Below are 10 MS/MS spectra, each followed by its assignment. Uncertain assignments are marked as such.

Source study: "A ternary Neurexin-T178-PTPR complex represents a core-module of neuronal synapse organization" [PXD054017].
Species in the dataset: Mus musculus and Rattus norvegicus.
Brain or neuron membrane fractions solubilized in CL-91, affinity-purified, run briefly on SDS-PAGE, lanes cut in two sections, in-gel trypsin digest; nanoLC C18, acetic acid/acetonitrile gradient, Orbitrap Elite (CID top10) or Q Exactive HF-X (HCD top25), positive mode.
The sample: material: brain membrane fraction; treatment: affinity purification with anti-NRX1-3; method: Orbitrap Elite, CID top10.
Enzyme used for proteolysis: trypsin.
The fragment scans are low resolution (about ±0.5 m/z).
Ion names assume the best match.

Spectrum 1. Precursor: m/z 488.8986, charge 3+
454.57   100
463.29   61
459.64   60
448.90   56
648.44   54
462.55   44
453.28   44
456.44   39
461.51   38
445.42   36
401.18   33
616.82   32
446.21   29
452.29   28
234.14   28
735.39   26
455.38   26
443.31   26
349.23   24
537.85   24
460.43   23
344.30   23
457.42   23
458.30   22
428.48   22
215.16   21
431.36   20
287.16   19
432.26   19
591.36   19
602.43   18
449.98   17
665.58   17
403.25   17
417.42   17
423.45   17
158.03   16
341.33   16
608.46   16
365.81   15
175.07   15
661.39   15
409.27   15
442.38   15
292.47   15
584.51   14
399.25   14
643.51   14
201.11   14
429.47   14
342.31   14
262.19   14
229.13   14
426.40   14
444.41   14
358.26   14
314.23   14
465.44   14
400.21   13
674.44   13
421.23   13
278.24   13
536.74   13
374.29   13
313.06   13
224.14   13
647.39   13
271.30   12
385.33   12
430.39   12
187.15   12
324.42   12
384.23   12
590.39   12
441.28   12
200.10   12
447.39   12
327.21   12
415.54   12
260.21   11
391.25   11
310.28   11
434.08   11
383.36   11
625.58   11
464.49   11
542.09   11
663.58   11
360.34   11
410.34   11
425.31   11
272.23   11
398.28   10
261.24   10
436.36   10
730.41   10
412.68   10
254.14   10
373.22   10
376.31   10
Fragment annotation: 234.14 is y2 +SK | 349.23 is y3 +N[Deamidated] | 591.36 is y5 +IE | 648.44 is y6 +G | 735.39 is y7 +S | 215.16 is b2 +VD | 373.22 is b4 +GT | 602.43 is b6 +TQ | 730.41 is b7 +Q
Rank 1: VDGTTQQSGIEN[Deamidated]SK
Confidence: 0.98
Chemical formula: C58H97N17O27
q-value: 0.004
Precursor neutral mass: 1463.674 Da

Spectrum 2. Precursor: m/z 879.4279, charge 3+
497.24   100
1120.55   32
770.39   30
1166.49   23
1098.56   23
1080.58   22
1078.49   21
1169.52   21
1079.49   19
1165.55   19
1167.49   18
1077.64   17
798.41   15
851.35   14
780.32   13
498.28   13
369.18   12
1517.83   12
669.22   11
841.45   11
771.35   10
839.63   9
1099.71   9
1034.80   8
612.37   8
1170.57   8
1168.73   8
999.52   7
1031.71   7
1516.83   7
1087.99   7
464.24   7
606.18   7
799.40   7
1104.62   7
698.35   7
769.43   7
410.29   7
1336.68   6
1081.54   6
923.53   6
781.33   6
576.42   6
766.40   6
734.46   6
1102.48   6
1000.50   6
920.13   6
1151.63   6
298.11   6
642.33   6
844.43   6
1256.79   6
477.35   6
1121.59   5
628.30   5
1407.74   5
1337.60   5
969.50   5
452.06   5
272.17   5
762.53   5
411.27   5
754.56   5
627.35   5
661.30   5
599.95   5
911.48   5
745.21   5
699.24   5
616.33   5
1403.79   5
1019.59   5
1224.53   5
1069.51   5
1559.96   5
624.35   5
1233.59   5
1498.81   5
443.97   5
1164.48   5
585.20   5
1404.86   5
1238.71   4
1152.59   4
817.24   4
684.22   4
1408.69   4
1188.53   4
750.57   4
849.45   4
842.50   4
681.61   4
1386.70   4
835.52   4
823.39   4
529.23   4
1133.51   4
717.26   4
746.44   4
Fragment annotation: 497.24 is y4 | 612.37 is y5 +D | 669.22 is y6 +G | 770.39 is y7 +T | 841.45 is y8 +A | 1120.55 is y10 +C[Trioxidation]Q | 1233.59 is y11 +I | 734.46 is y13^2+ +SF | 920.13 is y18^2+ | 298.11 is b3 +TPV | 642.33 is b6 +DQT | 798.41 is b8 +GV | 999.52 is b11 +SGG | 1098.56 is b12 +V | 1169.52 is b13 +A | 1403.79 is b15 +SF | 1516.83 is b16 +I | 823.39 is y8-H2O | 1102.48 is y10-H2O | 1080.58 is b12-H2O | 780.32 is b8-H2O or y23^3+ | 498.28 is y4 13C | 771.35 is y7 13C | 799.40 is b8 13C | 842.50 is y8 13C | 1000.50 is b11 13C | 1099.71 is b12 13C | 1121.59 is y10 13C | 1170.57 is b13 13C | 1404.86 is b15 13C
Rank 1: TPVDQTGVSGGVASFIC[Trioxidation]QATGDPRPK
Confidence: 0.85
Chemical formula: C110H178N32O41S
Precursor neutral mass: 2635.262 Da

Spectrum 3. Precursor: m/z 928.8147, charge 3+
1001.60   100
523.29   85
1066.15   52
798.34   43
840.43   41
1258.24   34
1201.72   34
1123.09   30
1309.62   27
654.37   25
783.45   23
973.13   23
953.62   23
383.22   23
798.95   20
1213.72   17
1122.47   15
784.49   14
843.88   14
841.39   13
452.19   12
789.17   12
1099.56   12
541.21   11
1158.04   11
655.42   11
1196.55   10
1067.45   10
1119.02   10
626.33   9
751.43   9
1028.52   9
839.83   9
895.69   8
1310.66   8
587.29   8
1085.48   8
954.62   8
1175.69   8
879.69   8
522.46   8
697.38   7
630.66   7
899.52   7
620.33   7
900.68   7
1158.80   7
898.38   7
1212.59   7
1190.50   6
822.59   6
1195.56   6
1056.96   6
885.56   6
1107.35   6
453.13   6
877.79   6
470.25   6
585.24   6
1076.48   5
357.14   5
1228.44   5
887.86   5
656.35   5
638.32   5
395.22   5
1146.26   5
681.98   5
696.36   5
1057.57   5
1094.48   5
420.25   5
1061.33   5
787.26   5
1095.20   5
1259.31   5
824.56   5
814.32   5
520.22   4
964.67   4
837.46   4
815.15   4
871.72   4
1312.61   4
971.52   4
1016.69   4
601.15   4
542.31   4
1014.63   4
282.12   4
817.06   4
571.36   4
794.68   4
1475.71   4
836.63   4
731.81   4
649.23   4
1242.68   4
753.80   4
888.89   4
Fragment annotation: 523.29 is y4 | 638.32 is y5 +D | 751.43 is y6 +I | 1028.52 is y8 +NY | 1099.56 is y9 +A | 1213.72 is y10 +N | 1312.61 is y11 +V | 1475.71 is y12 +Y | 839.83 is y14^2+ +SD | 973.13 is y17^2+ +IPG | 1001.60 is y18^2+ +G | 1066.15 is y19^2+ +E | 1158.04 is y21^2+ +AI | 1201.72 is y22^2+ +S | 1258.24 is y23^2+ +L | 383.22 is b3 +[Carbamidomethyl]-VLL | 470.25 is b4 +S | 654.37 is b6 +AI | 783.45 is b7 +E | 840.43 is b8 +G | 953.62 is b9 +I | 1309.62 is b13 | 843.88 is b16^2+ +YVN | 620.33 is y5-H2O | 1195.56 is y10-H2O | 1196.55 is y10-NH3 | 452.19 is b4-H2O | 626.33 is a6 | 541.21 is b5 or y9-H2O^2+ | 1122.47 is y20^2+ or b21-H2O^2+ | 784.49 is b7 13C | 841.39 is b8 13C | 954.62 is b9 13C | 1310.66 is b13 13C
Rank 1: [Carbamidomethyl]-VLLSAIEGIPGSDYVNANYIDGYRK
Confidence: 0.75
Precursor neutral mass: 2783.422 Da

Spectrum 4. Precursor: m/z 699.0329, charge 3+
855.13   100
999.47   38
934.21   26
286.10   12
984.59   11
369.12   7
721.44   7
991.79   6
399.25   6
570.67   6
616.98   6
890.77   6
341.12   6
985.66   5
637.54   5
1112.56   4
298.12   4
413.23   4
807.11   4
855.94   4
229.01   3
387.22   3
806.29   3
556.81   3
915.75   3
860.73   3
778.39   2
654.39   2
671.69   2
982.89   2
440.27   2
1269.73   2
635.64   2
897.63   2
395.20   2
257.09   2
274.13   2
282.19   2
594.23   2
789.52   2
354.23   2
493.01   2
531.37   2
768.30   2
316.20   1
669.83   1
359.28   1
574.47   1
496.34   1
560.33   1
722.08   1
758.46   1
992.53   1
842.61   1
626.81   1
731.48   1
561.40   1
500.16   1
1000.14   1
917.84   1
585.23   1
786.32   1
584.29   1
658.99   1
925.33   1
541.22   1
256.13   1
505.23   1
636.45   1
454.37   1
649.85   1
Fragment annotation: 1269.73 is y10 | 721.44 is y12^2+ +GD | 806.29 is y14^2+ +GL | 855.13 is y15^2+ +P | 890.77 is y16^2+ +A | 934.21 is y17^2+ +S | 991.79 is y18^2+ +D | 229.01 is b2 +ID | 387.22 is b4 +SA | 654.39 is b7 +PGL | 298.12 is b3-H2O
Rank 1: IDSAPGLGDFLQLH[Carbamidomethyl]IEQGK
Confidence: 0.35
Lower-ranked matches: IDSAPGLGDFLQLHIE[Carbamidomethyl]QGK - 0.30
Precursor neutral mass: 2094.077 Da

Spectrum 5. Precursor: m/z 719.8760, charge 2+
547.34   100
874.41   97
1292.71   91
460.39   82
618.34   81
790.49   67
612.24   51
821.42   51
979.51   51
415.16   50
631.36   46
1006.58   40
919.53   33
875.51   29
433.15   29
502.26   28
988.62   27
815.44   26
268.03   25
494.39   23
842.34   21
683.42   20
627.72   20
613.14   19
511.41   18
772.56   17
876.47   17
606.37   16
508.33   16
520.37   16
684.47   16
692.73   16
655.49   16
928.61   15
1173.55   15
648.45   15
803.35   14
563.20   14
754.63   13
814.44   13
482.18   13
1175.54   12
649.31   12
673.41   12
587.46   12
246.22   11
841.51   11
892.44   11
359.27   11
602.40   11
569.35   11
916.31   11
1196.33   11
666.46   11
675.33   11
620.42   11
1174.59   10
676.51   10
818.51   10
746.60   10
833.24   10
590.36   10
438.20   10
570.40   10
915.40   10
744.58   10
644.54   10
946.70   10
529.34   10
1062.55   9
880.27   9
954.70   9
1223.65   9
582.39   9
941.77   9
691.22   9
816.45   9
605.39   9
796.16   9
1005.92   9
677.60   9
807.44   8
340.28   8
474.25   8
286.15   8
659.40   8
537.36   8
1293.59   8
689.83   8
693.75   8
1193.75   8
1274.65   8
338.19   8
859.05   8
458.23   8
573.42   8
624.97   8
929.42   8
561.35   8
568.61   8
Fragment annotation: 246.22 is y2 +VK | 359.27 is y3 +L | 547.34 is y5 +ST | 618.34 is y6 +A | 790.49 is y8 +AT | 919.53 is y9 +E | 1006.58 is y10 +S | 286.15 is b3 +[Formyl]-GLS | 433.15 is b4 +F | 520.37 is b5 +S | 649.31 is b6 +E | 821.42 is b8 +AT | 892.44 is b9 +A | 979.51 is b10 +S | 1193.75 is b12 +TL | 1292.71 is b13 +V | 529.34 is y5-H2O | 1223.65 is y12-NH3 | 415.16 is b4-H2O | 502.26 is b5-H2O | 631.36 is b6-H2O | 803.35 is b8-H2O | 874.41 is b9-H2O | 1062.55 is b11-H2O | 1175.54 is b12-H2O | 1274.65 is b13-H2O | 460.39 is y4 or y9^2+ | 875.51 is b9-H2O 13C | 1293.59 is b13 13C
Rank 1: [Formyl]-GLSFSEATASTLVK
Confidence: 0.90
Chemical formula: C63H103N15O23
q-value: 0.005
Protein's organism: Mus musculus
Precursor neutral mass: 1437.737 Da

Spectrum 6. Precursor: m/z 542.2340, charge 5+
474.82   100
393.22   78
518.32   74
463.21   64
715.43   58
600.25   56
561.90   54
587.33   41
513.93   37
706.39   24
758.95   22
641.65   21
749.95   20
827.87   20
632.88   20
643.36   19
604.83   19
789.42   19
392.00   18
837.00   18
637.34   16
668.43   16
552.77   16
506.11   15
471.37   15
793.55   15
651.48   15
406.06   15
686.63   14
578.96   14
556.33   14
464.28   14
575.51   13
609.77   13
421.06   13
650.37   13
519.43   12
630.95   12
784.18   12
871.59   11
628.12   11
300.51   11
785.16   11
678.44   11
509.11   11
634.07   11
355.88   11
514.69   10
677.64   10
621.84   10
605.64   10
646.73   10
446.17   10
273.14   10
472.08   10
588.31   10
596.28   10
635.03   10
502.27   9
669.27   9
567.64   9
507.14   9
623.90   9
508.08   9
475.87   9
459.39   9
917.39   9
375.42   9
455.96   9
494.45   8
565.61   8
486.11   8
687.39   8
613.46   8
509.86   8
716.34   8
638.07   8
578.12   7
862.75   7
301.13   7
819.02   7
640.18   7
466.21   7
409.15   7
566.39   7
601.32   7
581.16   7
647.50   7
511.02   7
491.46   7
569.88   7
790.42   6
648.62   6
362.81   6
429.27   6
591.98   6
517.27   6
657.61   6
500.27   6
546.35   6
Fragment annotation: 406.06 is y4 | 463.21 is y5 +G | 600.25 is y6 +H | 393.22 is y8^2+ +GQ | 518.32 is y10^2+ +SY | 561.90 is y11^2+ +S | 668.43 is y14^2+ +GSS[Dehydrated] | 273.14 is b3 +SGQ | 789.42 is b8 | 917.39 is b9 +Q | 459.39 is b9^2+ | 715.43 is b15^2+ | 758.95 is b16^2+ +S | 793.55 is b17^2+ +S[Dehydrated] | 837.00 is b18^2+ +S | 587.33 is b19^3+ +S | 474.82 is y9^2+ or y15^3+ | 643.36 is b13^2+ or b7-NH3 | 464.28 is y5 13C | 601.32 is y6 13C | 790.42 is b8 13C
Rank 1: SGQSSRGEQHGSSSGSS[Dehydrated]SSYGQHGSGSR
Confidence: 0.30
Lower-ranked matches: SGQSSRGEQHGSSSGSSS[Dehydrated]SYGQHGSGSR - 0.25; SGQSSRGEQHGSSSGS[Dehydrated]SSSYGQHGSGSR - 0.10; SGQSSRGEQHGSSSGSSSS[Dehydrated]YGQHGSGSR - 0.10
Precursor neutral mass: 2706.134 Da

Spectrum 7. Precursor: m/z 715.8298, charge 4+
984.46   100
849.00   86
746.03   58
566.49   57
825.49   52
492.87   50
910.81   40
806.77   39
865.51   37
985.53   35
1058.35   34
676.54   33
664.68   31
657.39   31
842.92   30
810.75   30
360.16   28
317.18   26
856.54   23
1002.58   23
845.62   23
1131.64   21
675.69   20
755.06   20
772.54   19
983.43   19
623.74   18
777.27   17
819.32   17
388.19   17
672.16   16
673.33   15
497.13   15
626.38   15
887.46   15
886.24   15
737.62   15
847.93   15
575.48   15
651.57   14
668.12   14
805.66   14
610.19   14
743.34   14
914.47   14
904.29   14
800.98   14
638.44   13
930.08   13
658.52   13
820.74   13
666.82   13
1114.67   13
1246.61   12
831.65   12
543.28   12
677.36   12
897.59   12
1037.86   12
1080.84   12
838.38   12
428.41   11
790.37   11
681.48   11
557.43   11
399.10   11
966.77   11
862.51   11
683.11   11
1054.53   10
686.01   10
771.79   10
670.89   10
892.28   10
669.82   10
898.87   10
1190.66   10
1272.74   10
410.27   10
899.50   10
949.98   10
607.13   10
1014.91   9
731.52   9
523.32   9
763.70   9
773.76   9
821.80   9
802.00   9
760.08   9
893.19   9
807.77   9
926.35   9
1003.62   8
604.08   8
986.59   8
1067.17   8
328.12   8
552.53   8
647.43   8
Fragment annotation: none made
Rank 1: no peptide assigned
Precursor neutral mass: 2859.290 Da

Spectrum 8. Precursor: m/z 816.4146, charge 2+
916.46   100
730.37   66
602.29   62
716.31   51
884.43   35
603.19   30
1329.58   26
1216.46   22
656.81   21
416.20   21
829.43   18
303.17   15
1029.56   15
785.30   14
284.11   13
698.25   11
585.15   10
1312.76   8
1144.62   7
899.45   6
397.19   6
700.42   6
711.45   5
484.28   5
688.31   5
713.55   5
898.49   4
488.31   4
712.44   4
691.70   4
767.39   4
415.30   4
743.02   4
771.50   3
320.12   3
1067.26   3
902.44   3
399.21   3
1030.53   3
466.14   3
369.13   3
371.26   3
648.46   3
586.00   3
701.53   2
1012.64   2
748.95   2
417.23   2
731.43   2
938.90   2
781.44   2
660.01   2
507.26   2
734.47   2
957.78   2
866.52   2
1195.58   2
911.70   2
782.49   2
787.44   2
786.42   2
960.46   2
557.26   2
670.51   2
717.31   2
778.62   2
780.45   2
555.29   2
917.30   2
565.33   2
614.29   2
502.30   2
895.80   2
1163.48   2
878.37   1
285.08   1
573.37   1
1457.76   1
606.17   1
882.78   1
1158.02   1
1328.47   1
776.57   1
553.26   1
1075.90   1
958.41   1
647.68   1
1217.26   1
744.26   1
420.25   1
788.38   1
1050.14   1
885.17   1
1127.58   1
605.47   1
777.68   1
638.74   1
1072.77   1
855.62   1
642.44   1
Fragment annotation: 303.17 is y2 +QR | 416.20 is y3 +L | 602.29 is y4 +W | 730.37 is y5 +Q | 829.43 is y6 +V | 916.46 is y7 +S | 1029.56 is y8 +I | 1144.62 is y9 +D | 1312.76 is y11 +PA | 656.81 is y11^2+ | 700.42 is y12^2+ +S | 320.12 is b3 +[Formyl]-GFS | 488.31 is b5 +PA | 716.31 is b7 +DI | 902.44 is b9 +SV | 1216.46 is b11 +QW | 1329.58 is b12 +L | 898.49 is y7-H2O | 899.45 is y7-NH3 | 585.15 is b6-H2O | 698.25 is b7-H2O | 785.30 is b8-H2O | 884.43 is b9-H2O | 688.31 is a7 | 586.00 is b6-H2O 13C | 717.31 is b7 13C | 731.43 is y5 13C | 786.42 is b8-H2O 13C | 917.30 is y7 13C
Rank 1: [Formyl]-GFSPADISVQWLQR
Confidence: 0.85
Chemical formula: C74H110N20O22
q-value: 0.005
Protein's organism: Mus musculus
Precursor neutral mass: 1630.815 Da

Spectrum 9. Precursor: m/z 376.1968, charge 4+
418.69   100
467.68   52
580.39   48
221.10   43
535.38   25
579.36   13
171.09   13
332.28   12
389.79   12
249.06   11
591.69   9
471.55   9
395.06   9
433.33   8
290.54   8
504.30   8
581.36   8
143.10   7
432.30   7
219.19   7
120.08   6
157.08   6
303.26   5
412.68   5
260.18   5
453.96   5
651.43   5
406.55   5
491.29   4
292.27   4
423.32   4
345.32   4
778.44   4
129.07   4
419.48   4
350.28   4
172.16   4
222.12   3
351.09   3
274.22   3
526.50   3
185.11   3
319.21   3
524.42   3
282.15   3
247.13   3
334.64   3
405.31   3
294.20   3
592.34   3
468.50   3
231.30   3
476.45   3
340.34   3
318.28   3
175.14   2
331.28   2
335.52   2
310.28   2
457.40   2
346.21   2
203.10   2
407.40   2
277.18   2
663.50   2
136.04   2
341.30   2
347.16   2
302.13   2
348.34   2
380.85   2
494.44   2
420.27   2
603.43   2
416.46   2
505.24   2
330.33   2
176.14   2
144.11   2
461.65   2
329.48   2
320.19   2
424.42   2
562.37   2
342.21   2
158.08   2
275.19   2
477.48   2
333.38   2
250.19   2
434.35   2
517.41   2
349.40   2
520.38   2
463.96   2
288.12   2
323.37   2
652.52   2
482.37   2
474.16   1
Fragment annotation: 175.14 is y1 +R | 303.26 is y2 +K | 432.30 is y3 +E | 663.50 is y6 +GSS | 332.28 is y6^2+ | 778.44 is y7 +N[Deamidated] | 389.79 is y7^2+ | 535.38 is y9^2+ +YK | 395.06 is y10^3+ +L | 418.69 is y11^3+ +A | 467.68 is y12^3+ +F | 249.06 is b2 +TF | 433.33 is b4 +AL | 221.10 is a2 | 120.08 is imm F | 136.04 is imm Y | 434.35 is b4 13C
Rank 1: TFALYKN[Deamidated]GSSEKR
Confidence: 0.98
Chemical formula: C66H104N18O22
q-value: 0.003
Precursor neutral mass: 1500.758 Da

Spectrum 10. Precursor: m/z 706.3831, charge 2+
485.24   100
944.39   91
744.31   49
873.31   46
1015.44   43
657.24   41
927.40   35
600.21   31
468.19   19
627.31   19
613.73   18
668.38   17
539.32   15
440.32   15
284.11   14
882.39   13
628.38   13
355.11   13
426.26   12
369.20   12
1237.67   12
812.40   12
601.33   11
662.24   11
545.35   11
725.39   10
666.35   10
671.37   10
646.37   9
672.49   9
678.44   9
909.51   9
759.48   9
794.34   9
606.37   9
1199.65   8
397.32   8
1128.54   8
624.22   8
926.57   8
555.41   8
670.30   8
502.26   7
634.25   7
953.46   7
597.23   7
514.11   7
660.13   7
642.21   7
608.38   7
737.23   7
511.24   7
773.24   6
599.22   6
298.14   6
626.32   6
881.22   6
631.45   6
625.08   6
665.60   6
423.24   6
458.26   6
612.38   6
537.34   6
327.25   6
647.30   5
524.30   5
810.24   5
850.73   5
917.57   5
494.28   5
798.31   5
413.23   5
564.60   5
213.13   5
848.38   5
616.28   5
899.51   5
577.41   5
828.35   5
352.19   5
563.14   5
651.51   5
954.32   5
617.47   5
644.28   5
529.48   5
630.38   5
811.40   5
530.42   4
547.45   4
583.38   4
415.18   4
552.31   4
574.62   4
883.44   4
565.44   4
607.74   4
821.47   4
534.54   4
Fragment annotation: 485.24 is y4 | 657.24 is y5 +D[Carbamidomethyl] | 744.31 is y6 +S | 873.31 is y7 +E | 944.39 is y8 +A | 1015.44 is y9 +A | 1128.54 is y10 +L | 1199.65 is y11 +A | 600.21 is y11^2+ | 213.13 is b2 +VL | 284.11 is b3 +A | 397.32 is b4 +L | 539.32 is b6 +AA | 668.38 is b7 +E | 927.40 is b9 +SD[Carbamidomethyl] | 1237.67 is b12 +PNV | 909.51 is b9-H2O | 369.20 is a4 | 440.32 is a5 | 468.19 is b5 or y4-NH3
Rank 1: VLALAAESD[Carbamidomethyl]PNVR
Confidence: 0.65
Precursor neutral mass: 1410.752 Da